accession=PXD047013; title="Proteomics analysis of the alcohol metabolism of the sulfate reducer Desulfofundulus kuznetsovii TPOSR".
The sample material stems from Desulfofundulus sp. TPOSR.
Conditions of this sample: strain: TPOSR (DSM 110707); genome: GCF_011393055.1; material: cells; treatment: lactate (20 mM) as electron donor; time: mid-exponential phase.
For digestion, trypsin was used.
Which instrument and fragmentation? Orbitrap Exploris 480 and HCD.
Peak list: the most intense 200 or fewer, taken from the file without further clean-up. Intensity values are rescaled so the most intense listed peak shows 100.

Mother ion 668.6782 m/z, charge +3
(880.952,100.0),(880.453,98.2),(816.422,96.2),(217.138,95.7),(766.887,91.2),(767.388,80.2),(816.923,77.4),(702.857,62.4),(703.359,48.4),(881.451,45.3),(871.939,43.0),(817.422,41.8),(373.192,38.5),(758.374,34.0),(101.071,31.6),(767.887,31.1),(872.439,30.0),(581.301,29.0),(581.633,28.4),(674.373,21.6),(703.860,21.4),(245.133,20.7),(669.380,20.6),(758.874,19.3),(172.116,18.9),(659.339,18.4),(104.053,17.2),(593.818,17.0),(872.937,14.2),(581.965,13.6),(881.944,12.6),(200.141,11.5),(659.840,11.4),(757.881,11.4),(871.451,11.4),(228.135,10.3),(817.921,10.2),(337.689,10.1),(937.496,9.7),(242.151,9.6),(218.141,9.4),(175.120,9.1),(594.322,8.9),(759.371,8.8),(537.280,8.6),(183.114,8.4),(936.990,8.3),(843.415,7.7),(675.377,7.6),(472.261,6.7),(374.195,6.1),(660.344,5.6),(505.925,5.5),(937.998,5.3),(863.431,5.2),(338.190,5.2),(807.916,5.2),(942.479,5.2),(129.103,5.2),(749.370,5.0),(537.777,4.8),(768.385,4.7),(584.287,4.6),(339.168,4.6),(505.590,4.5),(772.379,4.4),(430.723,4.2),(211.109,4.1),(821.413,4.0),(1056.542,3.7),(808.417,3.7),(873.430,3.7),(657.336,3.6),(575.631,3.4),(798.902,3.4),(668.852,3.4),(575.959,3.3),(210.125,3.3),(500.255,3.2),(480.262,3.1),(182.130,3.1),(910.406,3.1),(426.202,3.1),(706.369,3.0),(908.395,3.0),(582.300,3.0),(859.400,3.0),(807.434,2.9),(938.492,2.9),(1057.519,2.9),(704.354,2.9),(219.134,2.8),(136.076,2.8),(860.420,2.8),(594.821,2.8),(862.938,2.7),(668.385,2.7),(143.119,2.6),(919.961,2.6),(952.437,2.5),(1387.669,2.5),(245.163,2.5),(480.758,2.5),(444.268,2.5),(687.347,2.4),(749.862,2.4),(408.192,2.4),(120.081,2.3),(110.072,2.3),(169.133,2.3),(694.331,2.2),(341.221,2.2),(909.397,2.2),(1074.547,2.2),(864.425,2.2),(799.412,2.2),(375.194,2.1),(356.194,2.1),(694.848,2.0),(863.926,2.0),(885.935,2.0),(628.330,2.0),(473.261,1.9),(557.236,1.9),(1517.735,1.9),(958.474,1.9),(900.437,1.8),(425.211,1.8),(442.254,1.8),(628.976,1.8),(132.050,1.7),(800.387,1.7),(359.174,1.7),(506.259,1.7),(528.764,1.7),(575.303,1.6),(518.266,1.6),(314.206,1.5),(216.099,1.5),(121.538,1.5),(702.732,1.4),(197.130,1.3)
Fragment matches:
y1+ 175.120
y6+ 674.373
y6++ 337.689
y8++ 430.723
y9++ 480.262
y10++ 537.280
y11++ 593.818
y12++ 659.339
y13++ 702.857
y14++ 766.887
y15++ 816.422
y16++ 880.453
y17++ 936.990
b2+ 245.133
b3+ 373.192
b4+ 472.261
b6+ 687.347
y4-NH3+ 442.254
y6-NH3+ 657.336
y7-NH3+ 772.379
y8-NH3+ 843.415
y9-NH3+ 942.479
y10-NH3++ 528.764
y13-NH3+ 1387.669
y14-H2O++ 757.881
y14-NH3++ 758.374
y15-NH3++ 807.916
y16-H2O++ 871.451
y16-NH3++ 871.939
b7-H2O+ 800.387
a2+ 217.138
a4+ 444.268
QV-CO internal 200.141
QS internal 216.099
QV internal 228.135
IQ internal 242.151
IQV internal 341.221
QVQ internal 356.194
MLN internal 359.174
imm Q 101.071
imm M 104.053
a2+ isotope 218.141
y6++ isotope 338.190
b3+ isotope 374.195
b4+ isotope 473.261
y10++ isotope 537.777
y11++ isotope 594.322
y11++ 2nd isotope 594.821
y12++ isotope 659.840
y12++ 2nd isotope 660.344
y6+ isotope 675.377
y13++ isotope 703.359
y13++ 2nd isotope 703.860
y14-NH3++ isotope 758.874
y14-NH3++ 2nd isotope 759.371
y14++ isotope 767.388
y14++ 2nd isotope 767.887
y14++ 3rd isotope 768.385
y15-NH3++ isotope 808.417
y15++ isotope 816.923
y15++ 2nd isotope 817.422
y15++ 3rd isotope 817.921
y16-NH3++ isotope 872.439
y16-NH3++ 2nd isotope 872.937
y16++ isotope 880.952
y16++ 2nd isotope 881.451
y17++ isotope 937.496
y17++ 2nd isotope 937.998
y17++ 3rd isotope 938.492
Interpretation: MIQVQSMLNVADNTGARR (99%)
Modifications: none; Elemental formula: C81H142N28O27S2; Calculated monoisotopic mass: 2003.0041 Da; Precursor error: +4.3 ppm; Explained intensity: 82%; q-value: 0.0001; Protein match: Large ribosomal subunit protein uL14 (rplN, A0A1M6G8W2)